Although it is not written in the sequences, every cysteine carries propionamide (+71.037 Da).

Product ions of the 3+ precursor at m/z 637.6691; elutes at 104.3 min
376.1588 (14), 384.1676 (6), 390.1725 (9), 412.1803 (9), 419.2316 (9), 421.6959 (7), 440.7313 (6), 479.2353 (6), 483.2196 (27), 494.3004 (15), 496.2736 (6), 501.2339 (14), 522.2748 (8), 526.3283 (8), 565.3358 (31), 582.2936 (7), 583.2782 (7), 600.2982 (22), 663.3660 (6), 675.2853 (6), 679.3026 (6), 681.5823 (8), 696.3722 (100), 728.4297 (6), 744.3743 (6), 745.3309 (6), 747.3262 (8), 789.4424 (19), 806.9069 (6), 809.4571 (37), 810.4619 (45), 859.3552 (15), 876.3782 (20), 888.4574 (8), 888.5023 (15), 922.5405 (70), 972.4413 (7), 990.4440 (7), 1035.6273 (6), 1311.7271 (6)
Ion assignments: 390.1725 int(M(ox)EL), 412.1803 b4-H2O, 419.2316 int(AYAL), 479.2353 int(IMAY), 483.2196 b5-H2O, 494.3004 y4, 501.2339 b5, 565.3358 y5, 582.2936 b6-H2O, 583.2782 b6-NH3, 600.2982 b6, 696.3722 y6, 747.3262 b7, 809.4571 y7, 859.3552 b8-NH3, 876.3782 b8, 922.5405 y8, 972.4413 b9-NH3, 1035.6273 y9, 1311.7271 y11
Possible peptides:
#1 DVNTAVM(ox)ELLIMAYALK (prob. 0.99)
PTMs: oxidation on M7
Mass error: -2.0 ppm
Intensity explained: 68%
Bond coverage: 9 of 16
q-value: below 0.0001
Protein match: Phosphoribosyl pyrophosphate synthase-associated protein 1 (PRPSAP1, Q14558)
Protein positions: 69-85
Species: Homo sapiens
Measured neutral mass: 1909.985 Da

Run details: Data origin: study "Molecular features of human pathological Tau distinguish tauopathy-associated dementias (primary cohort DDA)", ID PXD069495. Sample from Homo sapiens. The sample: material: cerebral cortex; clinical group: Alzheimer disease; extract: sarkosyl-insoluble fraction. Enzyme used for proteolysis: trypsin. MS used: timsTOF Pro.